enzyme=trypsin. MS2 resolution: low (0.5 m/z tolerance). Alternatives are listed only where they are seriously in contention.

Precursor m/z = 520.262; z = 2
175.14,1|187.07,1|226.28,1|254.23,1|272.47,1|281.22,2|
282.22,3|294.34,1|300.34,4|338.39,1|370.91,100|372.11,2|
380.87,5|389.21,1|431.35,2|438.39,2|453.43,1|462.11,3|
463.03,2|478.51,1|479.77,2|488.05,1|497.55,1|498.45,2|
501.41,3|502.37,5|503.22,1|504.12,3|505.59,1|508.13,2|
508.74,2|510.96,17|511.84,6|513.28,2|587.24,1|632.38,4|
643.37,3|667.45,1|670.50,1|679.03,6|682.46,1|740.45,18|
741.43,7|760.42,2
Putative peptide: EGIPPDQQR, probability 60%
Assignments: b3-H2O at 282.22, b3 at 300.34, y6^2 at 370.91, parent-H2O^2 at 510.96, y5 at 643.37, y6 at 740.45, y6+i at 741.43